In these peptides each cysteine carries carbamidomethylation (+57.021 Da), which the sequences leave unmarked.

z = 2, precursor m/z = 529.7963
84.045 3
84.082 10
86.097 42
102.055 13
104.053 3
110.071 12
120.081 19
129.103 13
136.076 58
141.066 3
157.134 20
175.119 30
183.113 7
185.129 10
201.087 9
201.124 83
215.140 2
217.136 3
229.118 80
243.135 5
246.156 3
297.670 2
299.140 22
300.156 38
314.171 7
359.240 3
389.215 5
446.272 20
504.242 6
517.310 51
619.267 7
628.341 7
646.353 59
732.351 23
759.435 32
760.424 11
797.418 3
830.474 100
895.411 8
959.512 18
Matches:
1) VEALEASLAR (99%)
Monoisotopic mass: 1057.5768 Da | Backbone bonds with an ion: 9 of 9 | Protein match: Paramyosin (DPMN_112278, A0A9D4QQI0) | Location: 171-180 | Residues whose order the peaks leave open: none
Peaks accounted for: {"84.045": "Imm-E-18", "86.097": "Imm-L/I", "102.055": "Imm-E", "157.134": "internal-AL-28", "175.119": "y1", "185.129": "internal-AL", "201.087": "internal-EA", "201.124": "a2", "215.140": "internal-LE-28", "229.118": "b2", "243.135": "internal-LE", "246.156": "y2", "300.156": "b3", "314.171": "internal-EAL", "359.240": "y3", "446.272": "y4", "517.310": "y5", "628.341": "y6-18", "646.353": "y6", "759.435": "y7", "830.474": "y8", "959.512": "y9"}

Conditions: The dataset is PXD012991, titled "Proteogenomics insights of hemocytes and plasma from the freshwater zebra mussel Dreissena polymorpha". The sample was prepared from Dreissena polymorpha. The protease here was trypsin. Run on Q Exactive.